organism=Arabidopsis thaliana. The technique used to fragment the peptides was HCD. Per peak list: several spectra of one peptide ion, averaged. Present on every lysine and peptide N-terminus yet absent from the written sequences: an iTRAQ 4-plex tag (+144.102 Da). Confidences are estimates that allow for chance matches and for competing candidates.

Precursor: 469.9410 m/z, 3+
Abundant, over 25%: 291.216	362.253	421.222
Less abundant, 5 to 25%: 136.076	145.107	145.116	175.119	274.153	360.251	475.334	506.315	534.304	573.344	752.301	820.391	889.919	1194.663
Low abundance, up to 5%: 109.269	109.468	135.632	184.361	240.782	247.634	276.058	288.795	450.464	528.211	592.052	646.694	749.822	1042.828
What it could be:
- EFLNGDLIAK (prob. 99%)
Share of listed intensity explained: 70%
Bonds covered: 7 of 9
Protein: Photosystem I reaction center subunit III, chloroplastic (PSAF, Q9SHE8)
Protein's organism: Arabidopsis thaliana
Residues whose order the peaks leave open: N4-D6
Marked peaks: 145.107 [tag ion]; 274.153 [b1+]; 291.216 [y1+]; 362.253 [y2+]; 421.222 [b2+]; 475.334 [y3+]; 506.315 [a3+]; 534.304 [b3+]; 820.391 [b6+]